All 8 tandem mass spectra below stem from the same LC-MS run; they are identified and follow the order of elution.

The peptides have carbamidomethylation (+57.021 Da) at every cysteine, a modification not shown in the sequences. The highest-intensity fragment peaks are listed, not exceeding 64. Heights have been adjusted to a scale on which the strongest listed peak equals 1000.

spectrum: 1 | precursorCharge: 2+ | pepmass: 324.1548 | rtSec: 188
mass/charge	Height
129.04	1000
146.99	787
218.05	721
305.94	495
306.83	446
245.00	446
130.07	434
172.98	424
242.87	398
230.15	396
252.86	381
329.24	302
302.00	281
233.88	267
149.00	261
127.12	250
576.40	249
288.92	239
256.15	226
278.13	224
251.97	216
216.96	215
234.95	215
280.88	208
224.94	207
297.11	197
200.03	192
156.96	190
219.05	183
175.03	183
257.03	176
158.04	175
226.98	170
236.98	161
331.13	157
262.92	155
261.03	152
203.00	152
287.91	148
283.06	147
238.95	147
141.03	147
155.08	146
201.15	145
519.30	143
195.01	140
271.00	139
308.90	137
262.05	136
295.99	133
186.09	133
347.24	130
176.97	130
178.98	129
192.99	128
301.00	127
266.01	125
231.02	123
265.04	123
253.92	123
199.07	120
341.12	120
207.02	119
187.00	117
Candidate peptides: {"AGGDEAK": "very strong"}
Explained intensity: 23% | Cleavages seen: 6 of 6
Annotated peaks: {"b2": 129.04, "y1": 146.99, "y2": 218.05, "y6": 576.40, "b4-H2O": 283.06, "y5": 519.30, "b3": 186.09, "y3": 347.24, "b4": 301.00}

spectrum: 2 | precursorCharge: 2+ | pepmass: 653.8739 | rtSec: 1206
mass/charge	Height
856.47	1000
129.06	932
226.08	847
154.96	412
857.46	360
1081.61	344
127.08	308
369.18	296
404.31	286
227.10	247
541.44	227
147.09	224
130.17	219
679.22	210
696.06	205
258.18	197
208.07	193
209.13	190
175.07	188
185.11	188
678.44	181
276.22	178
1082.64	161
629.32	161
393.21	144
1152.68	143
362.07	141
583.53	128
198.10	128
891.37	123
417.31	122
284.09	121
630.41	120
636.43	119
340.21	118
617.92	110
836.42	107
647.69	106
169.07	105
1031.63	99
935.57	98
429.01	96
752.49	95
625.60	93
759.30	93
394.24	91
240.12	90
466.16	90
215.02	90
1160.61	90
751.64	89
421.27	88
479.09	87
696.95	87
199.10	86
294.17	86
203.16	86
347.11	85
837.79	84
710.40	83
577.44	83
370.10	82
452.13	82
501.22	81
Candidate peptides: {"GPAPKPELIGAEK": "very strong"}
Explained intensity: 55% | Cleavages seen: 10 of 12
Annotated peaks: {"y8": 856.47, "y1-H2O": 129.06, "b3": 226.08, "b2": 154.96, "y8 M+1": 857.46, "y10": 1081.61, "a2": 127.08, "y4": 404.31, "y10^2": 541.44, "y1": 147.09, "y2-H2O": 258.18, "b3-H2O": 208.07, "y2": 276.22, "y10 M+1": 1082.64, "y11": 1152.68, "a3": 198.10, "y6": 630.41, "b11": 1031.63, "y12^2": 625.60, "y7": 759.30, "b12": 1160.61, "y3": 347.11}

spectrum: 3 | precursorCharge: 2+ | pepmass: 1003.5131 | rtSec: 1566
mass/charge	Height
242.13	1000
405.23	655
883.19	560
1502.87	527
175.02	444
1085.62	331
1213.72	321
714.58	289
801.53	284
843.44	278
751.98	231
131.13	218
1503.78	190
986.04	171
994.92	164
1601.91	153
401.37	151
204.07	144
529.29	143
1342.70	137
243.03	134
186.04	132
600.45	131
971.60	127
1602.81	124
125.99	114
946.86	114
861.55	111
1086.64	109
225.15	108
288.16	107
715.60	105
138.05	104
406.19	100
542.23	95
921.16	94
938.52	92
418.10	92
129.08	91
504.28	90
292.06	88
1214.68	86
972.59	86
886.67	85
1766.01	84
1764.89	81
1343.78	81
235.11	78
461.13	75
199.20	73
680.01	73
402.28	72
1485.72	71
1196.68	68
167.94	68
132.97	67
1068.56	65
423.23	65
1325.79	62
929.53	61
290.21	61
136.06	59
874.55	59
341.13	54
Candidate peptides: {"IQYVCEQNKENAQLIR": "very strong"}
Explained intensity: 73% | Cleavages seen: 15 of 15
Annotated peaks: {"b2": 242.13, "b3": 405.23, "y14^2": 883.19, "y12": 1502.87, "y1": 175.02, "y9": 1085.62, "y10": 1213.72, "y6": 714.58, "y13^2": 801.53, "y7": 843.44, "y12^2": 751.98, "y12 M+1": 1503.78, "y13": 1601.91, "y3": 401.37, "y4": 529.29, "y11": 1342.70, "y5": 600.45, "y8": 971.60, "y13 M+1": 1602.81, "y15^2": 946.86, "y9 M+1": 1086.64, "b2-NH3": 225.15, "y2": 288.16, "y6 M+1": 715.60, "b3 M+1": 406.19, "b4": 504.28, "y10 M+1": 1214.68, "y8 M+1": 972.59, "y14 M+1": 1766.01, "y14": 1764.89, "y11 M+1": 1343.78, "y12-NH3": 1485.72, "y10-NH3": 1196.68, "y9-NH3": 1068.56, "y11-NH3": 1325.79, "imm Y": 136.06}

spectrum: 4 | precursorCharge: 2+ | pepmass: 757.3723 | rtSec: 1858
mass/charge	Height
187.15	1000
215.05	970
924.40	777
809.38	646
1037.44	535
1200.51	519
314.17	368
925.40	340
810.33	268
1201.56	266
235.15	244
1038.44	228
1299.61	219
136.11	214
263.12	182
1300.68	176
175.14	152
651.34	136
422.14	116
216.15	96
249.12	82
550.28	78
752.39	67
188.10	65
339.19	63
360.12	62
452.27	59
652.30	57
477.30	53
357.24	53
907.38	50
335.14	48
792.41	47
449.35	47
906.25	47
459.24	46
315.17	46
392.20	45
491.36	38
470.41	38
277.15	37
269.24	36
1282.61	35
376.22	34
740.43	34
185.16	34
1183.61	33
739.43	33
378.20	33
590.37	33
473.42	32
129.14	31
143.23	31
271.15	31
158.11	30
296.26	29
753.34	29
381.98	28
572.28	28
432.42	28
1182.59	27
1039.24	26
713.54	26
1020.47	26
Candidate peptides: {"TIVYLDGTTQSCR": "very strong"}
Explained intensity: 83% | Cleavages seen: 11 of 12
Annotated peaks: {"a2": 187.15, "b2": 215.05, "y8": 924.40, "y7": 809.38, "y9": 1037.44, "y10": 1200.51, "b3": 314.17, "y8 M+1": 925.40, "y7 M+1": 810.33, "y10 M+1": 1201.56, "y9 M+1": 1038.44, "y11": 1299.61, "imm Y": 136.11, "y11 M+1": 1300.68, "y1": 175.14, "y5": 651.34, "y3": 422.14, "y4": 550.28, "y6": 752.39, "y5 M+1": 652.30, "b4": 477.30, "y8-NH3": 907.38, "y2": 335.14, "y7-NH3": 792.41, "a4": 449.35, "b4-H2O": 459.24, "y11-NH3": 1282.61, "y10-NH3": 1183.61, "b5": 590.37, "y1-NH3": 158.11, "b3-H2O": 296.26, "y6 M+1": 753.34, "b5-H2O": 572.28, "y10-H2O": 1182.59, "y9-NH3": 1020.47}

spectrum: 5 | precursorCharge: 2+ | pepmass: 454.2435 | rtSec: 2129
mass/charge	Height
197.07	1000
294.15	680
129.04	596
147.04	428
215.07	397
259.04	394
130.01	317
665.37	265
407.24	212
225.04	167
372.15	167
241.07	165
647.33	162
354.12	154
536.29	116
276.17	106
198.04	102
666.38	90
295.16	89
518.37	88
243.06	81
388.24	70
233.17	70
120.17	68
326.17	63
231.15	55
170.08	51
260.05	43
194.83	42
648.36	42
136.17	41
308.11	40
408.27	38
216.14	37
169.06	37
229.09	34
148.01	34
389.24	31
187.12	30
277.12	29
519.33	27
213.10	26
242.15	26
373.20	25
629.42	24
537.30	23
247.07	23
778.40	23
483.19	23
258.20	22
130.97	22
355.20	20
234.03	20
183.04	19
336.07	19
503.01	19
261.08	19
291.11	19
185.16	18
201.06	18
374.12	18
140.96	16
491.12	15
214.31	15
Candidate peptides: {"EIEEIFK": "very strong"}
Explained intensity: 54% | Cleavages seen: 6 of 6
Annotated peaks: {"y2": 294.15, "y1-H2O": 129.04, "y1": 147.04, "a2": 215.07, "y5": 665.37, "y3": 407.24, "b2-H2O": 225.04, "b3": 372.15, "y5-H2O": 647.33, "b3-H2O": 354.12, "y4": 536.29, "y2-H2O": 276.17, "y5 M+1": 666.38, "b2": 243.06, "imm F": 120.17, "y3 M+1": 408.27, "b3 M+1": 373.20, "y4 M+1": 537.30, "y6": 778.40, "b4-H2O": 483.19, "b3-H2O M+1": 355.20}

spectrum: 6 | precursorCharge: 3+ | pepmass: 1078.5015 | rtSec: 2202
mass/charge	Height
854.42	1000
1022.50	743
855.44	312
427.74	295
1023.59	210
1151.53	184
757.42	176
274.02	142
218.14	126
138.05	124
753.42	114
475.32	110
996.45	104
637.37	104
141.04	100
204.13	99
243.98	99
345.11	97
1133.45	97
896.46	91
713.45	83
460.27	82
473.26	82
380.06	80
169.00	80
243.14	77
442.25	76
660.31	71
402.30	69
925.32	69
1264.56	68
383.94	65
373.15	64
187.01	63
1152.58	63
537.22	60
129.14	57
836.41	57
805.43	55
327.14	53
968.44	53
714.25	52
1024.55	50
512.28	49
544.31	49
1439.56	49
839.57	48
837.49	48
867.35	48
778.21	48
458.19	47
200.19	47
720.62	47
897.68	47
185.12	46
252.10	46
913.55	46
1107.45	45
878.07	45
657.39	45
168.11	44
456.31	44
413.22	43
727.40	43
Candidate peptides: {"GEGESPPVNETEEAAGATGDAIEPAPPGQGAEAK": "strong"}
Explained intensity: 65% | Cleavages seen: 15 of 33
Annotated peaks: {"y9": 854.42, "y11": 1022.50, "y9 M+1": 855.44, "y9^2": 427.74, "y11 M+1": 1023.59, "y12": 1151.53, "y8": 757.42, "y2": 218.14, "b8": 753.42, "y5": 475.32, "b10": 996.45, "b3": 243.98, "a4": 345.11, "b5": 460.27, "b2-H2O": 169.00, "b5-H2O": 442.25, "y7": 660.31, "y13": 1264.56, "b4": 373.15, "b2": 187.01, "y12 M+1": 1152.58, "y1-H2O": 129.14, "y9-H2O": 836.41, "a10": 968.44, "b9": 867.35, "y5-NH3": 458.19, "y2-H2O": 200.19}

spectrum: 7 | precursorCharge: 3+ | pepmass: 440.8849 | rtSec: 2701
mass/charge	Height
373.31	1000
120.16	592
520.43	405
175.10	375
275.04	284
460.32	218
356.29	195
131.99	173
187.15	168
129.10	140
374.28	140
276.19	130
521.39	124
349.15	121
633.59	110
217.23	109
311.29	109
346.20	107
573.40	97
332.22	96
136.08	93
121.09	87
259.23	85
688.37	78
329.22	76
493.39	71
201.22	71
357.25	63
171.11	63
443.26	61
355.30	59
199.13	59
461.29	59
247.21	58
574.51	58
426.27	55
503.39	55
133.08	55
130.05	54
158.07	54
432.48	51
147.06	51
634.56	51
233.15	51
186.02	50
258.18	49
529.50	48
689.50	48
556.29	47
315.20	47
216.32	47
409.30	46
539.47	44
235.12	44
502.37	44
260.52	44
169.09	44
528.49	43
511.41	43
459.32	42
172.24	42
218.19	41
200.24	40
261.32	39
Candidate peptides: {"NCGQLDIFPTR": "very strong"}
Explained intensity: 59% | Cleavages seen: 8 of 10
Annotated peaks: {"y3": 373.31, "imm F": 120.16, "y4": 520.43, "y1": 175.10, "b2": 275.04, "b4": 460.32, "y3-NH3": 356.29, "y3^2": 187.15, "y3 M+1": 374.28, "y4 M+1": 521.39, "y5": 633.59, "b5": 573.40, "b3": 332.22, "y2-NH3": 259.23, "b6": 688.37, "y3-NH3 M+1": 357.25, "b4 M+1": 461.29, "a2": 247.21, "y5 M+1": 634.56}

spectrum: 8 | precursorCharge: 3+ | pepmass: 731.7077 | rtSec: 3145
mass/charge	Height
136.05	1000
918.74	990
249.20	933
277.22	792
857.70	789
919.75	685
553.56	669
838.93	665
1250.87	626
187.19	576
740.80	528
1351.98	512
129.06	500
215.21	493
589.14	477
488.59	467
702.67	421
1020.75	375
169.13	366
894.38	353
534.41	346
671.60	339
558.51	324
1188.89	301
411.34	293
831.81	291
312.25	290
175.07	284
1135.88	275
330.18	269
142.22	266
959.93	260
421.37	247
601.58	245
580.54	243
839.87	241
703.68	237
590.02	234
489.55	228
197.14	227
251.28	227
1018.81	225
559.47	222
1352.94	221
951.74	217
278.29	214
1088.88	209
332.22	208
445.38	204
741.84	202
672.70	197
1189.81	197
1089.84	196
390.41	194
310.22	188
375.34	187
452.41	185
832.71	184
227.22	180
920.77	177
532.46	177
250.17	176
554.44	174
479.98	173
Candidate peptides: {"IHEHM[+15.9949]GPSAEAVSETLLSLR": "very strong"}
Explained intensity: 28% | Cleavages seen: 11 of 19
Annotated peaks: {"y8": 918.74, "y8 M+1": 919.75, "b10^2": 553.56, "y16^2": 838.93, "b11^2": 589.14, "y4": 488.59, "y6": 702.67, "y7": 831.81, "y1": 175.07, "y5": 601.58, "y6 M+1": 703.68, "b2": 251.28, "y10": 1088.88, "y3": 375.34, "y7 M+1": 832.71}

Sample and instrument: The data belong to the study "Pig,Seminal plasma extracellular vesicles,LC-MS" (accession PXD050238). The sample was sourced from Sus scrofa domesticus. Conditions of this sample: strain: Yorkshire; material: seminal plasma extracellular vesicles; extract: ultracentrifugation-isolated vesicles, urea lysis, FASP trypsin digest. The digesting enzyme was trypsin. Spectra from Orbitrap Fusion, fragmentation method HCD. Fragments were measured at unit resolution, so match them within 0.5 m/z.